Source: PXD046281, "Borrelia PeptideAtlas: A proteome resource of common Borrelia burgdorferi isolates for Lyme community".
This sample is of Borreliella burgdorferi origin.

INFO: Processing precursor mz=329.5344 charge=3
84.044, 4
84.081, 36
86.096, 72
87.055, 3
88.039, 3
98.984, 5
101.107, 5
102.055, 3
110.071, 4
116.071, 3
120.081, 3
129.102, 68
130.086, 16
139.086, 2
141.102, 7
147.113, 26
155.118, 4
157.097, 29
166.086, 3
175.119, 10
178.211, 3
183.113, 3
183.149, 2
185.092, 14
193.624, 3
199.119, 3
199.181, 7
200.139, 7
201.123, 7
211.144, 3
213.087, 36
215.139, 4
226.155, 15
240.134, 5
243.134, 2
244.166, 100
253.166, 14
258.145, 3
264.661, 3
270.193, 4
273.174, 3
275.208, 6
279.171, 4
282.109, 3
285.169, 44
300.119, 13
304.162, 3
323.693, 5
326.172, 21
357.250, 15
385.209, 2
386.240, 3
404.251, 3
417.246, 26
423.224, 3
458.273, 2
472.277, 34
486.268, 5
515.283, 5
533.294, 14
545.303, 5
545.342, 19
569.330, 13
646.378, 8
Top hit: INIIN(+0.98)GITK
Assignment confidence: 0.99
Competing matches: none close
Formula: C44H79N11O14 | Explained intensity: 36% | Measured neutral mass: 985.581 Da | Order not shown by the fragments: I1-I3, G6-T8
Matched peaks: 84.081 = K-NH3 immonium; 86.096 = L/I immonium; 87.055 = N immonium; 101.107 = K immonium; 116.071 = y2-NH3++; 129.102 = y1-H2O; 130.086 = y1-NH3; 147.113 = y1; 200.139 = a2; 201.123 = y4-NH3++; 258.145 = y5-H2O++; 323.693 = y6++; 515.283 = y5-H2O; 533.294 = y5; 569.330 = b5; 646.378 = y6